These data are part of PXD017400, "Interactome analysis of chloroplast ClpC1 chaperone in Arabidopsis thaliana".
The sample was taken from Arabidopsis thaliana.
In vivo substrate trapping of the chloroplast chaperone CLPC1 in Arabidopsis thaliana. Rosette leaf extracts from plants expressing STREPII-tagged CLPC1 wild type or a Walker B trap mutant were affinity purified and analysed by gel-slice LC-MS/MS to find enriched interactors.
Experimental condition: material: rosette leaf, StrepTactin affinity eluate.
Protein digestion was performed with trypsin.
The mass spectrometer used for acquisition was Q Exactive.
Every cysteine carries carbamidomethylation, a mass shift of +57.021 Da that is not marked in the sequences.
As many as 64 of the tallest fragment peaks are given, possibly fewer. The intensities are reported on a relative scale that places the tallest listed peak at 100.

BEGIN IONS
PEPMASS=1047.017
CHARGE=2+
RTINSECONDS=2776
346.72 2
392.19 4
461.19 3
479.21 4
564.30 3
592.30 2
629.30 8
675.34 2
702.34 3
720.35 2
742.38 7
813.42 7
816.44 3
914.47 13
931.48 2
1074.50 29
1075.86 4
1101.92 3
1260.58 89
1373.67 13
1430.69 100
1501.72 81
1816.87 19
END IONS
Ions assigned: y(6) 629.30 | y(7) 742.38 | y(8) 813.42 | y(9) 914.47 | y(10) 1074.50 | y(11) 1260.58 | y(12) 1373.67 | y(13) 1430.69 | y(14) 1501.72 | y(17) 1816.87 | b(3) 392.19 | b(4) 479.21 | b(5) 592.30 | b(7) 720.35 | b(7)-18 702.34 | a(5) 564.30
Sequences that fit:
1. YLDSLAGLWCTALGGNEPR | 0.99
Elemental formula: C92H141N25O29S
Bonds covered: 12 of 18